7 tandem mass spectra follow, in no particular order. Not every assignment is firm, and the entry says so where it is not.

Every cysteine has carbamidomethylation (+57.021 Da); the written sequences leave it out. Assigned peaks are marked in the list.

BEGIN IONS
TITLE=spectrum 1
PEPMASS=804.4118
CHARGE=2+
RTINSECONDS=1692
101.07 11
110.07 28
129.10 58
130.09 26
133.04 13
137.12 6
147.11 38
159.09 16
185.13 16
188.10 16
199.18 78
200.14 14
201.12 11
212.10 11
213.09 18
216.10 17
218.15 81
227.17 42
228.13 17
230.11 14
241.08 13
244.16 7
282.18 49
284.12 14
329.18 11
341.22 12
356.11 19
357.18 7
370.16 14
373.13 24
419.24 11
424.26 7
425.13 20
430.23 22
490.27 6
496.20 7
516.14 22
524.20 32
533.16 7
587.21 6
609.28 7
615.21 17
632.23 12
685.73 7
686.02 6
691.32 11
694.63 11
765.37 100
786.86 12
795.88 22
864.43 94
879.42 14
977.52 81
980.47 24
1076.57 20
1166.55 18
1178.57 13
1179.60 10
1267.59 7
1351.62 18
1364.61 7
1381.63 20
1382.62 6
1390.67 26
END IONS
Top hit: no peptide assigned
Observed mass: 1606.809 Da

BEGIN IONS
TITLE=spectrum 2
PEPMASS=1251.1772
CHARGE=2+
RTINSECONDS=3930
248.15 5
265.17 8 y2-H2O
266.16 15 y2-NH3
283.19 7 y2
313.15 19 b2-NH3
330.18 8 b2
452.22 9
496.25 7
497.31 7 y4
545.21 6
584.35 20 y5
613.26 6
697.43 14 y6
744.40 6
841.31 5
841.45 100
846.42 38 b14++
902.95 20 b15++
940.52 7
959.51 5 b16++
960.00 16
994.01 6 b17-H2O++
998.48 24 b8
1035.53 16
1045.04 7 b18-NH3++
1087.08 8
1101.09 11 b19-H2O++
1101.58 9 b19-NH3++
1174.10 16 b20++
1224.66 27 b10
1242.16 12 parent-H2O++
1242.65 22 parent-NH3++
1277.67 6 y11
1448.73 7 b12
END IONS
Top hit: YR[Label:13C(6)15N(4)]PQTLNDLISHQDILSTIQK[Label:13C(6)15N(2)] (prob. 0.99)
Observed mass: 2500.340 Da
Residues the ladder does not order: Y1-R2, P3-D8, S11-H12, Q13-D14, T18-I19

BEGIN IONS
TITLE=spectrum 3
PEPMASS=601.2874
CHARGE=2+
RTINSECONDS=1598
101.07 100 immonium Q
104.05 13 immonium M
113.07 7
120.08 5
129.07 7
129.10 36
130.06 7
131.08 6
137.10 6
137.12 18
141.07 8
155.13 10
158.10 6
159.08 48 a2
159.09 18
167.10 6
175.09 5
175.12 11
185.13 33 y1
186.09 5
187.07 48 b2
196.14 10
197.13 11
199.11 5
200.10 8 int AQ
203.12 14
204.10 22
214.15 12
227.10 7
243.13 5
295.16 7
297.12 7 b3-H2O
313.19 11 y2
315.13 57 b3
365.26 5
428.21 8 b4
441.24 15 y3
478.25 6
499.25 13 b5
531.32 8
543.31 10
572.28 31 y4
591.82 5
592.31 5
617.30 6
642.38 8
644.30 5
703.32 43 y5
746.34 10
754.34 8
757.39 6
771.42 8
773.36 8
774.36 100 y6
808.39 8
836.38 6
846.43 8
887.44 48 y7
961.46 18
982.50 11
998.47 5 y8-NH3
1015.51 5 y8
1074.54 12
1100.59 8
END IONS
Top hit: DAQIAMMQQR[Label:13C(6)15N(4)] (prob. 0.99)
Observed mass: 1200.560 Da
Residues the ladder does not order: D1-A2

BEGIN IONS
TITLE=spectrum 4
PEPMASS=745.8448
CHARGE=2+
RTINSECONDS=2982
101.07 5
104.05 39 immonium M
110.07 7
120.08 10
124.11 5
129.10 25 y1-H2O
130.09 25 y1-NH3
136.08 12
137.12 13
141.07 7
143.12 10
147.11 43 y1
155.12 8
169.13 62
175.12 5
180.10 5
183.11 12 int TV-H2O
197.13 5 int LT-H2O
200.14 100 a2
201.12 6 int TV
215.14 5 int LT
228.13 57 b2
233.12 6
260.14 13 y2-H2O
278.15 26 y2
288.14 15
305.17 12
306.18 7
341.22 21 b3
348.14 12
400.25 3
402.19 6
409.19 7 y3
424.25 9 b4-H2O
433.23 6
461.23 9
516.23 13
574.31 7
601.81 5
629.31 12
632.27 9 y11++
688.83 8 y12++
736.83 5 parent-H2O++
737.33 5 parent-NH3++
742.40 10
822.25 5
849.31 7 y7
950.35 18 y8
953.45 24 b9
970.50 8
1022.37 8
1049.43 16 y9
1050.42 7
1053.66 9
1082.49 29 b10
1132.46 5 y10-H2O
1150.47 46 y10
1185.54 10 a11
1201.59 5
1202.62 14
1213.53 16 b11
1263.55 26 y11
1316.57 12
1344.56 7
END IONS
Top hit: NLLTVTSSDEMMK, carrying a sodium ion in place of a proton (+21.982 Da) at an undetermined site (prob. 0.90)
Observed mass: 1489.675 Da

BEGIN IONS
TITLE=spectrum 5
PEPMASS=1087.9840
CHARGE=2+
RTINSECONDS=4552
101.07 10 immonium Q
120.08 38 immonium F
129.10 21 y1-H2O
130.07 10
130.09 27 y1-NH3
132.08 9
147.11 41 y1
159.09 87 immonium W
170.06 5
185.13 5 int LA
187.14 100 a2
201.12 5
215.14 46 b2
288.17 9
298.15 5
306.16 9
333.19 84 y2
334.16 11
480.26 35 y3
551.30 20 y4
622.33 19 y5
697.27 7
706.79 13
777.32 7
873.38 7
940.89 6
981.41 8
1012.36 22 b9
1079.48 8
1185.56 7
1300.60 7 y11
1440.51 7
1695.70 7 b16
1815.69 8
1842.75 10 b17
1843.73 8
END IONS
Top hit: TLTDEDEADQGGWLAAFWK plus a sodium ion in place of a proton (+21.982 Da), site not determined (prob. 0.40) / none of these (prob. 0.60)
Observed mass: 2173.953 Da

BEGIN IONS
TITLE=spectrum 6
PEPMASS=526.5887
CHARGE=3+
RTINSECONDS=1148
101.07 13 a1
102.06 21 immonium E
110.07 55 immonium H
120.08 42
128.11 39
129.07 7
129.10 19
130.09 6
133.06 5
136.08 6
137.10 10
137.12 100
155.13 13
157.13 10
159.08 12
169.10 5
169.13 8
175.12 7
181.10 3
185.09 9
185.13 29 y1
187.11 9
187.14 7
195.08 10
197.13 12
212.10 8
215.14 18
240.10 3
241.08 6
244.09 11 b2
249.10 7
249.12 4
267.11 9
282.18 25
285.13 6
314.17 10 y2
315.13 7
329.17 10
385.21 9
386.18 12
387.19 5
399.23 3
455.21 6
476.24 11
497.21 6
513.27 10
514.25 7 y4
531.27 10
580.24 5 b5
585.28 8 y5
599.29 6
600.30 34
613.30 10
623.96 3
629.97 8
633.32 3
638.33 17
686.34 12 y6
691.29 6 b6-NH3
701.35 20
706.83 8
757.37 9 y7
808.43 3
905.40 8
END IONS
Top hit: QDHAQQLATAAEER[Label:13C(6)15N(4)] (prob. 0.80) / none of these (prob. 0.20)
Observed mass: 1576.744 Da

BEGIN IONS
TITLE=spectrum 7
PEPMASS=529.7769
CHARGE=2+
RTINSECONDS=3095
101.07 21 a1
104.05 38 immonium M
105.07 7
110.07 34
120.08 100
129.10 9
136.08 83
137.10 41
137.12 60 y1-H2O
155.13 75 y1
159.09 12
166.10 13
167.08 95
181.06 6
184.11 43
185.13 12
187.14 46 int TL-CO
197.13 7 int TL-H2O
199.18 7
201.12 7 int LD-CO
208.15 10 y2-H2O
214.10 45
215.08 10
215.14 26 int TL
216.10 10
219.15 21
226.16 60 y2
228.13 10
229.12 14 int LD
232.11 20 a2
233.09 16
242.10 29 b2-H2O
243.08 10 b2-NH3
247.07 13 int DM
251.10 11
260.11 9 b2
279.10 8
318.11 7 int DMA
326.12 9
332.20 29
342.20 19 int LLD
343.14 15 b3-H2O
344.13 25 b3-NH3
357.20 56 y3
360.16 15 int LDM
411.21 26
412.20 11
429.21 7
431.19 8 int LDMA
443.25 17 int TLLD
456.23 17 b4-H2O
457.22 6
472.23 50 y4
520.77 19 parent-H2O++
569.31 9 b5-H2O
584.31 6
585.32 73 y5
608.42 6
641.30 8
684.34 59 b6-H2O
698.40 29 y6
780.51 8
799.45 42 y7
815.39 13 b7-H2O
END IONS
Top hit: QMTLLDMAK[Label:13C(6)15N(2)] (prob. 0.99)
Observed mass: 1057.539 Da
Residues the ladder does not order: Q1-M2

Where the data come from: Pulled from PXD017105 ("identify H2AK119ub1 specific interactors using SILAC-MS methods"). Species sampled: Homo sapiens. The study seeks nuclear proteins that bind specifically to nucleosomes carrying H2A lysine 119 monoubiquitination. Immobilised unmodified H2A or H2AK119ub1 mononucleosomes were incubated with SILAC light or heavy 293T nuclear extracts, and the pull-downs were combined and analysed in forward and label-swapped reverse experiments, each in duplicate. SILAC-labelled 293T nuclear extract; pull-down with biotinylated H2A or H2AK119ub1 mononucleosomes on streptavidin beads; light and heavy eluates combined, in-gel digested; nano-LC-MS/MS on Easy nLC 1000 with Q Exactive. Protein cleavage by trypsin. The peptide ions were fragmented by HCD; the mass spectrometer was Q Exactive.